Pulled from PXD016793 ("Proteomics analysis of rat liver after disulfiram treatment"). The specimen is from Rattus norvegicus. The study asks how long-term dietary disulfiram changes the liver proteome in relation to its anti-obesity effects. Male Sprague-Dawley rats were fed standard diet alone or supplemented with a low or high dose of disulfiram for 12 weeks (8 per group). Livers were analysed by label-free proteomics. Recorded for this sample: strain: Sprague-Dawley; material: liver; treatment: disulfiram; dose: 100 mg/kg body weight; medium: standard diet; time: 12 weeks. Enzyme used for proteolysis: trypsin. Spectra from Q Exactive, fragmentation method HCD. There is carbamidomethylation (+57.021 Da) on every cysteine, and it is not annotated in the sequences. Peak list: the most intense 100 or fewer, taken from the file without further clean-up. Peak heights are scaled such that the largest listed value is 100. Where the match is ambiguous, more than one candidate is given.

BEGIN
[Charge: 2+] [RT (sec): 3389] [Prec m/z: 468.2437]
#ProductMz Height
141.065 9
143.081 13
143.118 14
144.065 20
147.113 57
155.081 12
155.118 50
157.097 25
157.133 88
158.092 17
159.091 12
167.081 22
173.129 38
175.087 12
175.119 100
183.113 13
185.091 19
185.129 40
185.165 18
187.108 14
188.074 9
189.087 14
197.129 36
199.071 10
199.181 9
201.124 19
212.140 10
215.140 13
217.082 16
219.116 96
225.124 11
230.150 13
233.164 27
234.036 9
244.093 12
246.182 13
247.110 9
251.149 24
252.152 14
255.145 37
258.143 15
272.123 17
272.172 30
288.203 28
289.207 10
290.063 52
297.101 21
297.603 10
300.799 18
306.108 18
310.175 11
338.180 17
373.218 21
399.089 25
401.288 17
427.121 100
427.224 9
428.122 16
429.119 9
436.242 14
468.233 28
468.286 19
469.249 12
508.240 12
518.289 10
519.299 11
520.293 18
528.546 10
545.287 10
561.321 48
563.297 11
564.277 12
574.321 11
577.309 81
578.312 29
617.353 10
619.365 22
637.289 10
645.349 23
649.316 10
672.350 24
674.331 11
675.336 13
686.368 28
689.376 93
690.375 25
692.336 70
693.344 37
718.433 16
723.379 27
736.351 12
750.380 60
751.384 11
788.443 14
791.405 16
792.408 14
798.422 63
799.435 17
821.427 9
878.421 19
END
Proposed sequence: M(ox)VQCLLR - firm
Mods: oxidation on M1; Formula: C38H70N12O11S2; Error: +0.0 ppm; Matched intensity: 21%; Backbone bonds with an ion: 6 of 6; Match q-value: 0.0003; Neutral mass: 934.473 Da; Residues the ladder does not order: none
Marked peaks: 175.119 -> y1; 219.116 -> a2; 689.376 -> y5; 561.321 -> y4; 288.203 -> y2; 690.375 -> y5 isotope; 672.350 -> y5-NH3; 401.288 -> y3; 158.092 -> y1-NH3; 436.242 -> precursor-CH4SO++; 788.443 -> y6; 183.113 -> b2-CH4SO; 289.207 -> y2 isotope; 247.110 -> b2